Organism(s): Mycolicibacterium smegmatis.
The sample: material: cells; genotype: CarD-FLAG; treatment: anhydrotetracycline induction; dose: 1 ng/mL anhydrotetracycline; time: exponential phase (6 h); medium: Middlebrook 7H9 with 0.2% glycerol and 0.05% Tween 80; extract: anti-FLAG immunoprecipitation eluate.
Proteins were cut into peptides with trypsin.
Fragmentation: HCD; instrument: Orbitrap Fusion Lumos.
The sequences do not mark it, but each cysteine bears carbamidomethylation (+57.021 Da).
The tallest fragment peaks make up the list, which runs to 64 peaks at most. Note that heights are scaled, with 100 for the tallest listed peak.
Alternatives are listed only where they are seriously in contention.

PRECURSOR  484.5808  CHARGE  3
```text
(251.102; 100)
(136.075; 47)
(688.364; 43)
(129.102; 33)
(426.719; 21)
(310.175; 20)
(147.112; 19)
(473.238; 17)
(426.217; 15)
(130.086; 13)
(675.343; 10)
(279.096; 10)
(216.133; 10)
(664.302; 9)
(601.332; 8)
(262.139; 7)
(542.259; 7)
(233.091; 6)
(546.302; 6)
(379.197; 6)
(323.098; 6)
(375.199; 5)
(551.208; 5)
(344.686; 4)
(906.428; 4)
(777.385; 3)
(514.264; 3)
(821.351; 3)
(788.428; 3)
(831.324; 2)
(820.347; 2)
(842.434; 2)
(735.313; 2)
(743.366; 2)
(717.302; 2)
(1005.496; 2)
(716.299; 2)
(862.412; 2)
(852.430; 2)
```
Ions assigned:
- 147.112: y1
- 310.175: y2
- 546.302: y4
- 675.343: y5
- 788.428: y6
- 664.302: b5
- 777.385: b6
- 906.428: b7
- 1005.496: b8
- 129.102: y1-H2O
- 130.086: y1-NH3
- 136.075: imm. Y
Suggested sequence: YNRETLEVHYK (prob. 99%)
Mods: none | Chemical formula: C65H98N18O20 | Explained intensity: 36% | Cleavages seen: 6 of 10 | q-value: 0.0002 | Protein match: UvrABC system protein A (uvrA, A0QYW4) | Observed mass: 1450.721 Da
Probable co-eluting peptide: DYSKYYK, charge 2, m/z 483.73; its peaks: b2 279.096, y3 473.238, y4 601.332, y5 688.364, b6 820.347